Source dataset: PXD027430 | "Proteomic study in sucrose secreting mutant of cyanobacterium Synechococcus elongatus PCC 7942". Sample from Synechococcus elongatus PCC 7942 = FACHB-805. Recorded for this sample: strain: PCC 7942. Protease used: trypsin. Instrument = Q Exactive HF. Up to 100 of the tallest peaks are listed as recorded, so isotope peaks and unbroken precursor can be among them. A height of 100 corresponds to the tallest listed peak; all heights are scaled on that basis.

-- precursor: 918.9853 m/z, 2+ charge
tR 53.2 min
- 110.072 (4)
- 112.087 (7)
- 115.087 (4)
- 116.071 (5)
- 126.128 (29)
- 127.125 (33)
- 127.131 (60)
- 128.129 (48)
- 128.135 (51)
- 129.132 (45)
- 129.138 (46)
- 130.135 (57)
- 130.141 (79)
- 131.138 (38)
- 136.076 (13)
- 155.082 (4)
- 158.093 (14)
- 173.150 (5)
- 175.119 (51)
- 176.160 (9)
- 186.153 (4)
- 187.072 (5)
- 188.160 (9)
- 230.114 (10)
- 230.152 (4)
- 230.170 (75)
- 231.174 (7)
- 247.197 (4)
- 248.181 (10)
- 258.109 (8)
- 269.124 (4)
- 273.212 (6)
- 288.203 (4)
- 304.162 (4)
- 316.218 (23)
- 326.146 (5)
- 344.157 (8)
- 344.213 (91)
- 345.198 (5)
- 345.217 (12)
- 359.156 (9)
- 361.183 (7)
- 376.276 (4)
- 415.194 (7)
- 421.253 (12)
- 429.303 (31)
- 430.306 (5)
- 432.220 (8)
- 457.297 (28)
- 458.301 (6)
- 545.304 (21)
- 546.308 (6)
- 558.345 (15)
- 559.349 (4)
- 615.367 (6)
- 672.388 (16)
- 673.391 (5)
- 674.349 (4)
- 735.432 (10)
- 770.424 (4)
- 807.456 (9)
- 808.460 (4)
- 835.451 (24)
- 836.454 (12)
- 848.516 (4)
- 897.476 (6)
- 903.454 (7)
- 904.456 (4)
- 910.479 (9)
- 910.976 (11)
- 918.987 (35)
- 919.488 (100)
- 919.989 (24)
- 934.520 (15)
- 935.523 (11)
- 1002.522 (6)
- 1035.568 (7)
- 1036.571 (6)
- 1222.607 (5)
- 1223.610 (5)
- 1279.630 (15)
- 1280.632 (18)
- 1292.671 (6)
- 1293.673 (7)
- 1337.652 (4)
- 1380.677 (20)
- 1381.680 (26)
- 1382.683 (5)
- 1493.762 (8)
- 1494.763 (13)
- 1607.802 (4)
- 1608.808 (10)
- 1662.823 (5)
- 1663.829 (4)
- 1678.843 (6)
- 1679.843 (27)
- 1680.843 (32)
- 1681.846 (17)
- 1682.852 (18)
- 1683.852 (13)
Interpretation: (+229.16)-NITGGYVTQELAGER
Confidence: confident, 99%
Elemental formula: C76[13C]4H130N21[15N]O27
Error: -1.1 ppm
Bond coverage: 14 of 14
Taxon: Synechococcus elongatus
Residues whose order the peaks leave open: none
Annotated peaks:
112.087  immonium R-NH3
126.128  reporter
127.125  reporter
127.131  reporter
128.129  reporter
128.135  reporter
129.132  reporter
129.138  reporter
130.135  reporter
130.141  reporter
131.138  reporter
136.076  immonium Y
158.093  y1-NH3
175.119  y1
187.072  int. GE
230.114  int. TQ
230.170  intact tag
231.174  intact tag iso1
258.109  int. QE
304.162  y2
316.218  a1
344.157  y3-NH3
344.213  b1
345.217  b1 iso1
359.156  int. TQE
361.183  y3
415.194  y4-NH3
429.303  a2
430.306  a2 iso1
432.220  y4
457.297  b2
458.301  b2 iso1
545.304  y5
546.308  y5 iso1
558.345  b3
559.349  b3 iso1
615.367  b4
672.388  b5
673.391  b5 iso1
674.349  y6
807.456  a6
808.460  a6 iso1
835.451  b6
836.454  b6 iso1
903.454  y8
904.456  y8 iso1
910.479  p-NH3++
910.976  p-NH3++ iso1
918.987  p++
934.520  b7
935.523  b7 iso1
1002.522  y9
1035.568  b8
1036.571  b8 iso1
1222.607  y11
1223.610  y11 iso1
1279.630  y12
1280.632  y12 iso1
1292.671  b10
1293.673  b10 iso1
1380.677  y13
1381.680  y13 iso1
1382.683  y13 iso2
1493.762  y14
1494.763  y14 iso1